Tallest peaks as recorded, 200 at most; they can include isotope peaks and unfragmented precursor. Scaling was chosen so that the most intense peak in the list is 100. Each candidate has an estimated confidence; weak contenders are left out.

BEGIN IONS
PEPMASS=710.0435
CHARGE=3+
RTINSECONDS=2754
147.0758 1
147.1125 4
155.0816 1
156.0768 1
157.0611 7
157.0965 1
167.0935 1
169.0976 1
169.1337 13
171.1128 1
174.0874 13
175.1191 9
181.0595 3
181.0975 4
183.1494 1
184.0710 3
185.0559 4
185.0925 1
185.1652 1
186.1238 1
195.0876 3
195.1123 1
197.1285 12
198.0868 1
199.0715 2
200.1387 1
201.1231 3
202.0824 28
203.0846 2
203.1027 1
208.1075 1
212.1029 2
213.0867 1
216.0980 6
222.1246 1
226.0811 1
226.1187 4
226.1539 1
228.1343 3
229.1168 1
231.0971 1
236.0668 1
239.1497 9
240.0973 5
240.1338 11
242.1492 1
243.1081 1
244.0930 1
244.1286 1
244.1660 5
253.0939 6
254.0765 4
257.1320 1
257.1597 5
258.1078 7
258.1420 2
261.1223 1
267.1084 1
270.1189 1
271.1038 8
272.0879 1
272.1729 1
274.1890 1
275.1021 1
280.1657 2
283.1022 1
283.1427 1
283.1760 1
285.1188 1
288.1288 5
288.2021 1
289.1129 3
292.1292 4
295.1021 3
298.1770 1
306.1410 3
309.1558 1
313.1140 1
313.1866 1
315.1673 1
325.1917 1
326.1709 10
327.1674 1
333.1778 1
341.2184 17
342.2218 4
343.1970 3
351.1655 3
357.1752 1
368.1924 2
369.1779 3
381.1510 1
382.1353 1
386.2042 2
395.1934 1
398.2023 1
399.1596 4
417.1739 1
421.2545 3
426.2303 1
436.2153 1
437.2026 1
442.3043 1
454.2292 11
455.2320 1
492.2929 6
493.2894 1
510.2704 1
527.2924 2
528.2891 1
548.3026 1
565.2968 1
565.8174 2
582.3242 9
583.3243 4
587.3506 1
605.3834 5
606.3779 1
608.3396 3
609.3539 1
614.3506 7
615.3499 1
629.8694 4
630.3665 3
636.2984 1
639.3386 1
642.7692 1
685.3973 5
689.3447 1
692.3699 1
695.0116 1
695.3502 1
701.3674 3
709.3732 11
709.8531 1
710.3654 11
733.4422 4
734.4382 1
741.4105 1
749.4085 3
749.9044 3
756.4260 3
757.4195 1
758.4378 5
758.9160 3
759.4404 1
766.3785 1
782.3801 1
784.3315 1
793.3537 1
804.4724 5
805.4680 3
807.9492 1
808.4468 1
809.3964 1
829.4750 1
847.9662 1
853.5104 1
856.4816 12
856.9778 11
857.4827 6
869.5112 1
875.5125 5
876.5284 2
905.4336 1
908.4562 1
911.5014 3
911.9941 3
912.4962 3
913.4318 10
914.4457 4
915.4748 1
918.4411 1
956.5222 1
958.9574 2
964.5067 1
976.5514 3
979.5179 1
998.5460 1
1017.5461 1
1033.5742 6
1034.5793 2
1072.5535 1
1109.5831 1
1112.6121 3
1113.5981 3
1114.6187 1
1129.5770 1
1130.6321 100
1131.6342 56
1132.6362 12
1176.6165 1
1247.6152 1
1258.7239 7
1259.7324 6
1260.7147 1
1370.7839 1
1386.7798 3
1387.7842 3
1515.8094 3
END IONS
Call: NSSQPVEQKPGTAAQLAFVR
ID confidence: 99%
Mods: none
Mass error: +0.7 ppm
Bonds covered: 18 of 19
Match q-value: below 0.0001
Source protein: Fibronectin type-III domain-containing protein (DPMN_005633, A0A9D4MSK6)
Residues: 728-747
Order taken from the database: N1-S2
What each peak is: y11 (1130.6321); y11 13C (1131.6342); b2 (202.0824); PV-CO internal (169.1337); a2 (174.0874); y11 13C2 (1132.6362); PV internal (197.1285); y16(2+) (856.4816); QPVE internal (454.2292); y16(2+) 13C (856.9778); PVE internal (326.1709); PVEQK internal (582.3242); y1 (175.1191); b3-H2O (271.1038); EQ internal (258.1078); y12 (1258.7239); y10 (1033.5742); y12 13C (1259.7324); y16(2+) 13C2 (857.4827); y4 (492.2929); SQ internal (216.0980); y5 (605.3834); y8 (875.5125); y7 (804.4724); EQ-H2O internal (240.0973); y2-NH3 (257.1597); y12(2+) (629.8694); b2-NH3 (185.0559); y6 (733.4422); b4-H2O (399.1596); QP internal (226.1187); PVEQK internal 13C (583.3243); y12(2+) 13C (630.3665); y17-NH3(2+) (911.9941); y17-NH3(2+) 13C (912.4962); y13 (1386.7798); y13 13C (1387.7842); y14-H2O(2+) (749.4085); y9 (976.5514); y3 (421.2545); y11-NH3 (1113.5981); VE-CO internal (201.1231); b3 (289.1129); b2-H2O (184.0710); y11-H2O (1112.6121); y17-H2O(2+) (911.5014); y14-H2O(2+) 13C (749.9044); y14 (1515.8094); y11(2+) (565.8174); y10 13C (1034.5793); EQK-H2O internal (368.1924); EQK internal (386.2042); b2 13C (203.0846); y19-H2O(2+) (998.5460); y16-NH3(2+) (847.9662); SQ-H2O internal (198.0868); VE internal (229.1168); VEQ internal (357.1752); KP internal (226.1539); QL internal (242.1492); PG internal (155.0816); b4 (417.1739); y15(2+) 13C (808.4468); KPG internal (283.1760); b14-H2O(2+) (689.3447); PGTAA internal (398.2023); y15(2+) (807.9492); y2 (274.1890); AQL internal (313.1866); TAA internal (244.1286); PGTA internal (327.1674); QPVE internal 13C (455.2320); b3-NH3 (272.0879); a3 (261.1223)

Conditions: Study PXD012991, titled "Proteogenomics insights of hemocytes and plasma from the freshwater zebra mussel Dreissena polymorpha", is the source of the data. The sample comes from Dreissena polymorpha. Protein digestion was performed with trypsin. The instrument was Q Exactive.